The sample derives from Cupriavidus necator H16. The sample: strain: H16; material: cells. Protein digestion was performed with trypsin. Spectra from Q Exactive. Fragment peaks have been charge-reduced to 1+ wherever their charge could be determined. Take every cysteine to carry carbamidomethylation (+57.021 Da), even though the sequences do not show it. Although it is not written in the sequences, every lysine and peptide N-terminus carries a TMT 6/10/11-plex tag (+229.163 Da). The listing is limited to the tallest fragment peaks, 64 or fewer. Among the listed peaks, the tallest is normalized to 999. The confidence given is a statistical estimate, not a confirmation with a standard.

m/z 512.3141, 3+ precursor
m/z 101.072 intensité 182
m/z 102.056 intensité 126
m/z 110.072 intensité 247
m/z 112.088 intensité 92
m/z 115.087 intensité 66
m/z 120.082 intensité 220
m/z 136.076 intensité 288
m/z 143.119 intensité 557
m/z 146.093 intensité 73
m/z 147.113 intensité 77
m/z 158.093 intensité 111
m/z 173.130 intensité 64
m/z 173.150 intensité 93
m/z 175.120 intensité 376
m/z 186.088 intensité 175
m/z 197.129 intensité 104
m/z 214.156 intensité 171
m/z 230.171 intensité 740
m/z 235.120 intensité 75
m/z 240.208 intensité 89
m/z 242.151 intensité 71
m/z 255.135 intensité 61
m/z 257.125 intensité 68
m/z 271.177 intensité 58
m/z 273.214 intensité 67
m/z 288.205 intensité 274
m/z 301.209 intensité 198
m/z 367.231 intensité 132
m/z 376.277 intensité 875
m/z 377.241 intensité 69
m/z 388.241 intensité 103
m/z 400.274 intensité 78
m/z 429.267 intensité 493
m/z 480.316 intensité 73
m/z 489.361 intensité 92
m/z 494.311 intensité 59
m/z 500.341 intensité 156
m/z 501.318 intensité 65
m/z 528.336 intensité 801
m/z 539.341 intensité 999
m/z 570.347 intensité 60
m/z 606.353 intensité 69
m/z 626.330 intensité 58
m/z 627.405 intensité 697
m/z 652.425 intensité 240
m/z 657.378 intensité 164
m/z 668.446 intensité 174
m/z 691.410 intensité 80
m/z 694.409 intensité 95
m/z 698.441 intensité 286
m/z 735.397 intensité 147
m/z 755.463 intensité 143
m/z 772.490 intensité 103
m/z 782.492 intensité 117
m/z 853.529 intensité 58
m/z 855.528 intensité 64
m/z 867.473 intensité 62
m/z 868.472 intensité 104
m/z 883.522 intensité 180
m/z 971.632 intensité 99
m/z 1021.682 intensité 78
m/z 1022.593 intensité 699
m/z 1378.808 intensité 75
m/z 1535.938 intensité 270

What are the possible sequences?
AQVVAGQIYK - probable

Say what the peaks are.
* 101.072 = imm(Q)
* 136.076 = imm(Y)
* 158.093 = internal GQ-CO
* 186.088 = internal GQ
* 214.156 = internal QI-CO
* 230.171 = intact tag
* 242.151 = internal QI
* 257.125 = internal AGQ
* 273.214 = a1
* 301.209 = b1
* 376.277 = y1
* 429.267 = b2
* 500.341 = a3
* 528.336 = b3
* 539.341 = y2
* 627.405 = b4
* 652.425 = y3
* 698.441 = b5
* 755.463 = b6
* 855.528 = a7
* 883.522 = b7